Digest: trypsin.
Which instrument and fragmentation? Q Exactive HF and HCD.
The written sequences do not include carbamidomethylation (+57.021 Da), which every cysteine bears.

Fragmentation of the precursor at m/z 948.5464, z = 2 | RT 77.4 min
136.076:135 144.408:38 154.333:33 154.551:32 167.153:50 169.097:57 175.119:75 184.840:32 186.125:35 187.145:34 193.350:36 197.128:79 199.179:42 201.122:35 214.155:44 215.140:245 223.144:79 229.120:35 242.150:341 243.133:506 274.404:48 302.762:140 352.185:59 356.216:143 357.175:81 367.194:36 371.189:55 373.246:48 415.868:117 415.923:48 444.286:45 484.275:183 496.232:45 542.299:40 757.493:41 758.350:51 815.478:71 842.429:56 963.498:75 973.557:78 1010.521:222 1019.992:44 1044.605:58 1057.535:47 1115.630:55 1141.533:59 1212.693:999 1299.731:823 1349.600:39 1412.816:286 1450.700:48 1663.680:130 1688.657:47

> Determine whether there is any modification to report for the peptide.
No, none to report.

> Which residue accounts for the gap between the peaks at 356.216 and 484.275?
Peak-to-peak difference 128.059; matches glutamine (Q), residue mass 128.059.

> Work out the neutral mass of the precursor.
1895.078 Da, i.e. (m/z − 1.00728) × 2.

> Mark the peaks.
y1	175.119
y7	757.493
y9	973.557
y10	1044.605
y11	1115.630
y12	1212.693
y13	1299.731
y14	1412.816
b2	243.133
b3	356.216
b4	484.275
a2	215.140
internal-PA	169.097
internal-IS	201.122
internal-LQ-CO	214.155
internal-LQ	242.150
internal-ELQ	371.189

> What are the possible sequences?
1. LELQISPAASEALLSVVR - 99%

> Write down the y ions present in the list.
y1, y7, y9, y10, y11, y12, y13 and y14.